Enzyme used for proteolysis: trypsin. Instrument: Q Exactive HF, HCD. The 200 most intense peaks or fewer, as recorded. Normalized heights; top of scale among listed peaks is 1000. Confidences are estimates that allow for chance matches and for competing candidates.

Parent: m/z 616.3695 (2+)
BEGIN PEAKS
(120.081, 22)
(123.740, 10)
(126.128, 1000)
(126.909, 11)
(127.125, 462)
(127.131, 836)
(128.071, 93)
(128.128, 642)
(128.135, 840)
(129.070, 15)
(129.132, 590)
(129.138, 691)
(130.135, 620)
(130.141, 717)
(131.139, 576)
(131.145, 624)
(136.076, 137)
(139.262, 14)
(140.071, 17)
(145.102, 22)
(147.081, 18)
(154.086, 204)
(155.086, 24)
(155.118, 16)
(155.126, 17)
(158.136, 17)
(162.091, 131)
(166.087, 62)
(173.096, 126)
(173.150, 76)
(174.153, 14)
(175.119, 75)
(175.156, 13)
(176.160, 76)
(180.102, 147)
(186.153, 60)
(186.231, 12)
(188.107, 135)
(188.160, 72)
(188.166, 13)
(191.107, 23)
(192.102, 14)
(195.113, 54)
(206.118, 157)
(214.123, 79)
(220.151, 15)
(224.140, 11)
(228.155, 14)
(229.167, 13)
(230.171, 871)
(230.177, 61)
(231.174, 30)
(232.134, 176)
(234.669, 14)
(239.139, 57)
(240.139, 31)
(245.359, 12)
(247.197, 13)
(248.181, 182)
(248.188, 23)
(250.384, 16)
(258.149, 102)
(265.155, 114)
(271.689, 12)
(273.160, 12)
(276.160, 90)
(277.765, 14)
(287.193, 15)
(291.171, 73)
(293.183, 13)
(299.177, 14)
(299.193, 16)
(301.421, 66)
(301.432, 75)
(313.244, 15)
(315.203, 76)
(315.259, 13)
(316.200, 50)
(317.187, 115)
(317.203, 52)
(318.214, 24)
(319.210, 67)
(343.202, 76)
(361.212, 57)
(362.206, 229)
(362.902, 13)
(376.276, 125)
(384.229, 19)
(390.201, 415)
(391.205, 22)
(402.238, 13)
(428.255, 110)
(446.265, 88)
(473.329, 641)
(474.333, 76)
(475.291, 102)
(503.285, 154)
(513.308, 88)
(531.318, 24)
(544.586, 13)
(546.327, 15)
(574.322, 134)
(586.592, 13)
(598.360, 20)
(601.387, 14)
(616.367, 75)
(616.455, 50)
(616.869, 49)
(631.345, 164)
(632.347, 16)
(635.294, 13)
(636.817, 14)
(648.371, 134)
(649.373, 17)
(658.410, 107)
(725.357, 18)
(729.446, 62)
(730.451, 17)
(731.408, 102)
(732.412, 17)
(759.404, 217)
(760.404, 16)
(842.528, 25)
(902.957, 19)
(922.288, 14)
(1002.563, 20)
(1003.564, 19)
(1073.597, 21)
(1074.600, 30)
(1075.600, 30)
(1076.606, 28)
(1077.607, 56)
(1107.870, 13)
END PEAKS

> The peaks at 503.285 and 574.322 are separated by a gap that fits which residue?
That is a gap of 71.037, so it matches alanine (A) (residue mass 71.037).

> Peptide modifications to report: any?
Yes, this peptide carries a TMT 6/10/11-plex tag on the N-terminus, carbamidomethylation on C1 and a TMT 6/10/11-plex tag on K7.

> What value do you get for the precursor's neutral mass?
Using (m/z − 1.00728) × 2, the mass is 1230.724 Da.

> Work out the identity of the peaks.
376.276 [y1]; 473.329 [y2]; 601.387 [y3]; 658.410 [y4]; 729.446 [y5]; 842.528 [y6]; 390.201 [b1]; 503.285 [b2]; 574.322 [b3]; 631.345 [b4]; 759.404 [b5]; 362.206 [a1]; 475.291 [a2]; 546.327 [a3]; 731.408 [a5]; 616.367 [prec²⁺]; 230.171 [cleaved tag]; 126.128 [reporter ion]; 127.125 [reporter ion]; 127.131 [reporter ion]; 128.128 [reporter ion]; 128.135 [reporter ion]; 129.132 [reporter ion]; 129.138 [reporter ion]; 130.135 [reporter ion]; 130.141 [reporter ion]; 131.139 [reporter ion]; 131.145 [reporter ion]; 231.174 [cleaved tag M+1]; 391.205 [b1 M+1]; 474.333 [y2 M+1]; 616.869 [prec²⁺ M+1]; 632.347 [b4 M+1]; 730.451 [y5 M+1]; 732.412 [a5 M+1]; 760.404 [b5 M+1]

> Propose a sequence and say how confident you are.
[TMT6plex]-C[Carbamidomethyl]LAGQPK[TMT6plex], probability 99%

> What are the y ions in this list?
y1, y2, y3, y4, y5 and y6.

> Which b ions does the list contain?
b1, b2, b3, b4 and b5.

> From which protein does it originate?
Neurofibromin (Nf1, Q04690), residues 93 to 99.